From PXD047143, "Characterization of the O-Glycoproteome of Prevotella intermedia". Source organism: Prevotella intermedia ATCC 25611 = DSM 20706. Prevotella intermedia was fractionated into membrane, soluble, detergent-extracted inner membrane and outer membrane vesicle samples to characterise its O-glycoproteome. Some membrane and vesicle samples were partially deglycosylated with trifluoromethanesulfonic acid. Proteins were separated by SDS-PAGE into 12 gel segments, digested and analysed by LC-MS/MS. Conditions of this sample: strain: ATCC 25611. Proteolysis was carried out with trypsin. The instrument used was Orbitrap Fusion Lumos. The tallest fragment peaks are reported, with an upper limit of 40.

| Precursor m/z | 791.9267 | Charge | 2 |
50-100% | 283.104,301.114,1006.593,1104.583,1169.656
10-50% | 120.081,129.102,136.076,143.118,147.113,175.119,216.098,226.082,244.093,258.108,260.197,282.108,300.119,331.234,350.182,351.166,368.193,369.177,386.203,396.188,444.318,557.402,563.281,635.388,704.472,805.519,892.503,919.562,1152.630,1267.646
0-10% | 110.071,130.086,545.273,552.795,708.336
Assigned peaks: 1169.66 -> y10+; 301.11 -> b3+; 283.10 -> b3-H2O+; 1006.59 -> y9+; 226.08 -> b2-H2O+; 136.08 -> imm(Y); 331.23 -> y3+; 444.32 -> y4+; 147.11 -> y1+; 129.10 -> y1-H2O+; 919.56 -> y8+; 244.09 -> b2+; 396.19 -> b4-H2O+; 557.40 -> y5+; 120.08 -> imm(F); 704.47 -> y6+; 260.20 -> y2+; 805.52 -> y7+; 216.10 -> a2+; 1152.63 -> y10-NH3+; 130.09 -> y1-NH3+
Possible sequences:
1. ENGIYSNTFLIALK 99%
Chemical formula: C73H115N17O22; Precursor error: -0.9 ppm; Explained intensity: 62%; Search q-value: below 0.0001; Measured neutral mass: 1581.839 Da